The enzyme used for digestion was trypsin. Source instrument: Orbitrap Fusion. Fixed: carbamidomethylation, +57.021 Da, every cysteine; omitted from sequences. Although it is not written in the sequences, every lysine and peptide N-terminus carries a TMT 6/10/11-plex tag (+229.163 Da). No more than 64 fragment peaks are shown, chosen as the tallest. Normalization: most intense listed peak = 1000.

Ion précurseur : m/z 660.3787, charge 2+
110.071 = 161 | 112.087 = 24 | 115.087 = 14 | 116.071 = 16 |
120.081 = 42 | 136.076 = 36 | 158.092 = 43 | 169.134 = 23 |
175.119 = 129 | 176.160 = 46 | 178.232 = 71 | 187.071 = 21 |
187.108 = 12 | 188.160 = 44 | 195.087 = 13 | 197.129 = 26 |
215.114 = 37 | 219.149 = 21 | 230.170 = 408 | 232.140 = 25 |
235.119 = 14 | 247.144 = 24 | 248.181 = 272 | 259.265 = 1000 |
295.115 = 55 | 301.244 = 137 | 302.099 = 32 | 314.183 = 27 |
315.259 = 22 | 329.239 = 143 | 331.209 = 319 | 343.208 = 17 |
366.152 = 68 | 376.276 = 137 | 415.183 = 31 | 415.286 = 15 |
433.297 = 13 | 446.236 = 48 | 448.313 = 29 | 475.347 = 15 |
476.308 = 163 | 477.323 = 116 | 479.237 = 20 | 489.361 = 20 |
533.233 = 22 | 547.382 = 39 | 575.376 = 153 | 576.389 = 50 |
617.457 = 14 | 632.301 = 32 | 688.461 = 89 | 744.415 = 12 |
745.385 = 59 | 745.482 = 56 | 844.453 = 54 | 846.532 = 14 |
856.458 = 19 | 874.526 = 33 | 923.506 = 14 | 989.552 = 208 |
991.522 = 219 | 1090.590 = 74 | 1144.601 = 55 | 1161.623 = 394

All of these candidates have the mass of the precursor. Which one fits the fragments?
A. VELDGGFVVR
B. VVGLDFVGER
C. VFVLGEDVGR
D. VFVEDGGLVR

Choose C, VFVLGEDVGR. Matched b and y ions by option: 3 for A, 3 for B, 15 for C and 7 for D.

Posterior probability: 99%
Peak assignments:
y1: 175.12
y2: 232.14
y3: 331.21
y4: 446.24
y6: 632.30
y7: 745.39
y8: 844.45
y9: 991.52
b1: 329.24
b2: 476.31
b3: 575.38
b4: 688.46
b5: 745.48
b6: 874.53
b7: 989.55
y1-NH3: 158.09
y2-NH3: 215.11
y3-NH3: 314.18
a1: 301.24
a2: 448.31
a3: 547.38
a6: 846.53
internal GED: 302.10
internal LGED: 415.18
immonium R-NH3: 112.09
immonium F: 120.08
cleaved tag: 230.17